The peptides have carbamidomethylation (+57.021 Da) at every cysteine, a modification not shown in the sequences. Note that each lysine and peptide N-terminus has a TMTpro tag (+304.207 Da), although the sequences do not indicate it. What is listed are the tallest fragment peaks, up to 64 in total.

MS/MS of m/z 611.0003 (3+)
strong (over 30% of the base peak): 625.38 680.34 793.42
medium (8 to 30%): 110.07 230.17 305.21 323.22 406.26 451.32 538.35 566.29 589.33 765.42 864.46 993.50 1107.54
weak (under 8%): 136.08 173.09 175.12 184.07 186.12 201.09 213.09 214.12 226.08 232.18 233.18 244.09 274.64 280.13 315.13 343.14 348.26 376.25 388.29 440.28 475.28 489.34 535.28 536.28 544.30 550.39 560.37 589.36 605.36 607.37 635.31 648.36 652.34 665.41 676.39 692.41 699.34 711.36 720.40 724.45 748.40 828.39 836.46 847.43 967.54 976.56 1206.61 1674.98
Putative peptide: TCNLAENVSSK (99%)
Modified residues: only the fixed ones
Formula: C64[13C]14H133N17[15N]4O26S
Bonds covered: 10 of 10
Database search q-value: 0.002
Observed mass: 1829.979 Da
Cleavage: one end was not made by the enzyme
Stretches of unproven order: none
Matched peaks:
- y1 +K, 451.32
- y2 +S, 538.35
- y3 +S, 625.38
- y4 +V, 724.45
- y6 +EN, 967.54
- b1 +T, 406.26
- b2 +C, 566.29
- b3 +N, 680.34
- b4 +L, 793.42
- b5 +A, 864.46
- b6 +E, 993.50
- b7 +N, 1107.54
- b8 +V, 1206.61
- y3-H2O, 607.37
- b5-NH3, 847.43
- a3, 652.34
- a4, 765.42
- a5, 836.46
- internal-AE-CO, 173.09
- internal-NV-CO, 186.12
- internal-AE, 201.09
- internal-NV, 214.12
- internal-EN-H2O, 226.08
- internal-EN, 244.09
- internal-AEN, 315.13
- cleaved tag, 305.21

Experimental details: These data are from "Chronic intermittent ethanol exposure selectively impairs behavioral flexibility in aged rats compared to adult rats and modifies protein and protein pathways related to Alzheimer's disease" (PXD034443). Sample species: Rattus norvegicus. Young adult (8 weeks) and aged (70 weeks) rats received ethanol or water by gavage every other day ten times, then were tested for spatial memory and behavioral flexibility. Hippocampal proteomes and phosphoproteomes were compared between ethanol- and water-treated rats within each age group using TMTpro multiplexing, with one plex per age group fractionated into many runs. Recorded for this sample: material: hippocampus; time: aged (70 weeks old at start); tmt mix: ethanol gavage and water gavage rats; fraction: 2. Protease for the digest: trypsin. Tandem mass spectra were obtained on Q Exactive HF.